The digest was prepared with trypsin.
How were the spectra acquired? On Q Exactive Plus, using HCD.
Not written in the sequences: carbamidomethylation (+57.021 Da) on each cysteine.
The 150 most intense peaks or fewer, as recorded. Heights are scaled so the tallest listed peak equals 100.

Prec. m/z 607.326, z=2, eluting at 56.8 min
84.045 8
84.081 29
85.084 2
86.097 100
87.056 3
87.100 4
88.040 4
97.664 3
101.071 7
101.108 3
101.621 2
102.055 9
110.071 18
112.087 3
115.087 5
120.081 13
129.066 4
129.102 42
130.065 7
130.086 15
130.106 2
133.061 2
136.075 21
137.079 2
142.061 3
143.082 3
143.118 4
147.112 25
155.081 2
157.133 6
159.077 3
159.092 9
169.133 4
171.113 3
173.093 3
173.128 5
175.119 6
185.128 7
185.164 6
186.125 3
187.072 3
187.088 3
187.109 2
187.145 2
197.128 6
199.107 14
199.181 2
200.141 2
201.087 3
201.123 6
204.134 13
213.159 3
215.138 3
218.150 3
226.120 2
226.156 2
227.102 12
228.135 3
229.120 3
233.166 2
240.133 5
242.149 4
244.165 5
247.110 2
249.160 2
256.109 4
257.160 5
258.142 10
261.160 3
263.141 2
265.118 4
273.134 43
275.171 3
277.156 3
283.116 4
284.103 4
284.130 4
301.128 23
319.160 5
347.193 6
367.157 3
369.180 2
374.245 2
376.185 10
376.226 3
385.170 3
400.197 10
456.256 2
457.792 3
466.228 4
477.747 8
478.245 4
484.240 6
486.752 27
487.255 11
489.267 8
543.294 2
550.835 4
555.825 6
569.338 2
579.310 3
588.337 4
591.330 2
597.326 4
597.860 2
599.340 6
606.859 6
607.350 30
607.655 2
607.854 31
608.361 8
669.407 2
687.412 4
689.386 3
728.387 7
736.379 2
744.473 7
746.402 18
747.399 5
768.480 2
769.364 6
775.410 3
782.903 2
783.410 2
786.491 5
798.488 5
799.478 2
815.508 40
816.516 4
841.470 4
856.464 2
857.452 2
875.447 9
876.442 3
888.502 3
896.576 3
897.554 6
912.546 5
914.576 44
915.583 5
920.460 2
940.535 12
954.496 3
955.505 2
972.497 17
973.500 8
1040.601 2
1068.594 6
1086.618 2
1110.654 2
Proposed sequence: GAIPEGTVIGDGK
Certainty: 0.99
Chemical formula: C52H88N14O19
Monoisotopic mass: 1212.6350 Da
Share of listed intensity explained: 41%
Bond coverage: 11 of 12
Neutral mass: 1212.637 Da
Fragment ions:
y1	147.112
y2	204.134
y3	319.160
y4	376.185
y5	489.267
y6	588.337
y7	689.386
y8	746.402
y9	875.447
y10	972.497
y10²⁺	486.752
y11²⁺	543.294
b2	129.066
b3	242.149
y1-H2O	129.102
y1-NH3	130.086
y2-H2O	186.125
y2-NH3	187.109
y8-H2O	728.387
y10-H2O	954.496
y10-H2O²⁺	477.747
a2	101.071
int(GTV-H2O)	240.133
int(GTV)	258.142
int(PEGT)	385.170
int(PEGTV)	484.240
int(PEGTVI)	597.326
E-H2O immonium	84.045
K-NH3 immonium	84.081
L/I immonium	86.097
D immonium	88.040
K immonium	101.108
E immonium	102.055
K-NH3 immonium 13C	85.084
L/I immonium 13C	87.100
y1-H2O 13C	130.106
y10-H2O²⁺ 13C	478.245
y10²⁺ 13C	487.255
y8 13C	747.399
y9 13C	876.442
y10-H2O 13C	955.505
y10 13C	973.500